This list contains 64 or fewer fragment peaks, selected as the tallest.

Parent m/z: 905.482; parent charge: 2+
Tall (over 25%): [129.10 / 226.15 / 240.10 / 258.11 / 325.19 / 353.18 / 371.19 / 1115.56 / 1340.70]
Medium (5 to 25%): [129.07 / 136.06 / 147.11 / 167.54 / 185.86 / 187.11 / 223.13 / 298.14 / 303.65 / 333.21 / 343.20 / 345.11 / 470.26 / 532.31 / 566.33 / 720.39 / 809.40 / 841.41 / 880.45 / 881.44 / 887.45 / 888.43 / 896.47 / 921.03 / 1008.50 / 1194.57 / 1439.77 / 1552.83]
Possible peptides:
1. EQIVPKPEEEVAQK(+58.01)K	0.75
Fragment ions: 129.10 [y1-18], 147.11 [y1], 226.15 [internal-PK], 240.10 [b2-18], 258.11 [b2], 333.21 [y2], 343.20 [a3], 353.18 [b3-18], 371.19 [b3], 470.26 [b4], 532.31 [y4], 720.39 [y12^2+], 1115.56 [y9], 1340.70 [y11], 1439.77 [y12]

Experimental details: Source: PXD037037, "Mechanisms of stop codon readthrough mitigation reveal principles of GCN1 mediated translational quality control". Organisms in this study: Caenorhabditis elegans and Homo sapiens. Protein cleavage by trypsin. Spectra from Q Exactive HF, fragmentation method HCD.